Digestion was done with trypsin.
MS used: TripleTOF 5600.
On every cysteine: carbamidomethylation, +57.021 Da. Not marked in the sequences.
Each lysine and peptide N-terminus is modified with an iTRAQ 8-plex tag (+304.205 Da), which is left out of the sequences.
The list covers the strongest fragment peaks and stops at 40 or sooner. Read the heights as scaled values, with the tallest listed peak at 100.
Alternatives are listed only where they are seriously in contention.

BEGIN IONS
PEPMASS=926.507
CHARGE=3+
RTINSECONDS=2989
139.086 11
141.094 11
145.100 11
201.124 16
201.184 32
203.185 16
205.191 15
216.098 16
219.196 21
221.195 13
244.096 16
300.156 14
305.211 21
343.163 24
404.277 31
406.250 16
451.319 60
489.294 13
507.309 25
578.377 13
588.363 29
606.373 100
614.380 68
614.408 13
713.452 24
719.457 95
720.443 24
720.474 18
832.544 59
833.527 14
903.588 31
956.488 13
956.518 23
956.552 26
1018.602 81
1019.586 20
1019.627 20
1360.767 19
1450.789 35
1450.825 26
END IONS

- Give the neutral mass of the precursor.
  2776.499 Da, from (m/z − 1.00728) × 3.

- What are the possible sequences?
  TTVLLADINDFNTVNEVYK, 99%

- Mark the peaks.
  451.32: y1 | 614.38: y2 | 713.45: y3 | 956.55: y5 | 507.31: b2 | 606.37: b3 | 719.46: b4 | 832.54: b5 | 903.59: b6 | 1018.60: b7 | 1360.77: b10 | 489.29: b2-H2O | 588.36: b3-H2O | 578.38: a3 | 201.12: internal-TV | 216.10: internal-NT | 300.16: internal-LAD | 343.16: internal-DIN | 305.21: tag ion

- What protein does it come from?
  2-iminobutanoate/2-iminopropanoate deaminase (A0ABI7YKF6), residues 243 to 261.

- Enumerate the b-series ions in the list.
  b2, b3, b4, b5, b6, b7 and b10.

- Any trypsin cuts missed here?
  No missed sites.

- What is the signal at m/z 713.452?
  The peak at m/z 713.452 belongs to y3, i.e. the last 3 residues (VYK), charge 1+.